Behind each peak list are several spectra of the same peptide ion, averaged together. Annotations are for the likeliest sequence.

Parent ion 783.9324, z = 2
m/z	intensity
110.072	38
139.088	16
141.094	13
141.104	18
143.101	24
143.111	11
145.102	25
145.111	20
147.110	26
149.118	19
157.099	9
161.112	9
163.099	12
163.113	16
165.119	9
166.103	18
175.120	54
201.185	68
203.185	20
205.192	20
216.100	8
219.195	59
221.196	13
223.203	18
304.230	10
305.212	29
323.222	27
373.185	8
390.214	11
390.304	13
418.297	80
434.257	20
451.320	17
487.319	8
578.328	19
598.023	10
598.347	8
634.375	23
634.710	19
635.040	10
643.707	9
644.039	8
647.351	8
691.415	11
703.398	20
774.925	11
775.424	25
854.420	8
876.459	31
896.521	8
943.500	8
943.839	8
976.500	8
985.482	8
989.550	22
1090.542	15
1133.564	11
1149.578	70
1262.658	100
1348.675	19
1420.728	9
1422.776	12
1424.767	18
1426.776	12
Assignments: 175.12 (y1); 390.21 (y3); 647.35 (y6); 775.42 (y7); 876.46 (y8); 989.55 (y9); 1149.58 (y10); 418.30 (b1); 578.33 (b2); 691.42 (b3); 373.19 (y3-NH3); 390.30 (a1); 774.93 (precursor-H2O++); 305.21 (tag ion)
Peptide call: [+304.2054]-LC[+57.0215]ITQSAVSQR
Conf.: firm, 99%
Modified residues: an iTRAQ 8-plex tag on the N-terminus and carbamidomethylation on C2 | Monoisotopic mass: 1565.8502 Da | Share of listed intensity explained: 30% | Cleavages seen: 7 of 10 | From protein: HTH-type transcriptional regulator ArgP (argP, P0A8S1) | Position in protein: 28-38 | Residues whose order the peaks leave open: S6-V8, S9-Q10

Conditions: The analysed material came from Escherichia coli. Precursor fragmentation: HCD.